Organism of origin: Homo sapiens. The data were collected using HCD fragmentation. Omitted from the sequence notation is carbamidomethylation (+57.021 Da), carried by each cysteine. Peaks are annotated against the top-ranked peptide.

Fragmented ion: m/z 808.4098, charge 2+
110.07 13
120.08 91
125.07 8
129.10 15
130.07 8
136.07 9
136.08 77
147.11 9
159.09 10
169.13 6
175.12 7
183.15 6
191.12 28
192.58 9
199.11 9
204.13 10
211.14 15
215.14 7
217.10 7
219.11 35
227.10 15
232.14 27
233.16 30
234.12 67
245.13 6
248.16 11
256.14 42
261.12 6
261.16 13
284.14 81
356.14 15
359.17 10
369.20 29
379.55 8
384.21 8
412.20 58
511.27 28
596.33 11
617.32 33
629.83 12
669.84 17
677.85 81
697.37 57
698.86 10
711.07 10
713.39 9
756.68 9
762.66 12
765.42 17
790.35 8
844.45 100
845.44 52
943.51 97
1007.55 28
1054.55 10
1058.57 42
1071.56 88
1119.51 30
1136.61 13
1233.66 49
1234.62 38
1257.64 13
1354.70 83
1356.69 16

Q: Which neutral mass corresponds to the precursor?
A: Result 1614.805 Da; calc: (m/z − 1.00728) × 2.

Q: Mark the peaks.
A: 175.12 -> y1, 232.14 -> y2, 369.20 -> y3, 596.33 -> y5, 697.37 -> y6, 844.45 -> y7, 943.51 -> y8, 1071.56 -> y9, 1257.64 -> y10, 1354.70 -> y11, 677.85 -> y11^2, 359.17 -> b3, 1054.55 -> y9-NH3, 234.12 -> a2, 245.13 -> int. FP, 256.14 -> int. PW-CO, 284.14 -> int. PW, 412.20 -> int. PWQ, 511.27 -> int. PWQV, 110.07 -> immonium H, 120.08 -> immonium F, 159.09 -> immonium W

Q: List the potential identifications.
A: NFPWQVFTNIHGR - 0.99

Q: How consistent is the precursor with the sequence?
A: The m/z should be 808.4100 in theory, so the error is -0.3 ppm.